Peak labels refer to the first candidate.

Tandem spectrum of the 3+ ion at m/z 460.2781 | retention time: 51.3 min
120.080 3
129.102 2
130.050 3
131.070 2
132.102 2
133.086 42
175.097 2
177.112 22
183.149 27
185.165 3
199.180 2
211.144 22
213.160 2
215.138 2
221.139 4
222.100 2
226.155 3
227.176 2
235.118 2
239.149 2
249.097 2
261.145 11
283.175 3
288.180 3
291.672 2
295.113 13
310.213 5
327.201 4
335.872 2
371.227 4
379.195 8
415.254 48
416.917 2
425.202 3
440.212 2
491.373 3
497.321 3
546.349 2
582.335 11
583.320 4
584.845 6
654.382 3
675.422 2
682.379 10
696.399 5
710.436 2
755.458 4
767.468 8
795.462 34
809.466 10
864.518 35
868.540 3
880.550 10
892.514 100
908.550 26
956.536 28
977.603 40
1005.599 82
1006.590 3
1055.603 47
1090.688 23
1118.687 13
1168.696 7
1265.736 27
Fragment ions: {"120.080": "imm. F", "130.050": "y_1-H2O", "183.149": "a_2", "211.144": "b_2", "261.145": "y_2", "291.672": "y_5^2+", "310.213": "PIV internal", "582.335": "y_5", "584.845": "y_10^2+", "809.466": "y_7", "868.540": "b_8", "956.536": "y_8", "977.603": "a_9", "1005.599": "b_9", "1055.603": "y_9", "1090.688": "a_10", "1118.687": "b_10", "1168.696": "y_10", "1265.736": "y_11"}
Match: LPIVFARAHLIE - firm
PTMs: none
Formula: C66H107N17O15
Mass error: -0.6 ppm
Cleavages seen: 9 of 11
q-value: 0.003
Organism: Homo sapiens
Stretches of unproven order: A6-R7, I11-E12

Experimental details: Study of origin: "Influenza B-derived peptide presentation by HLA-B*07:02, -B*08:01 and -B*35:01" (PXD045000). The origin of the sample is Homo sapiens. The samples were not digested with a protease. Spectra were acquired on Q Exactive.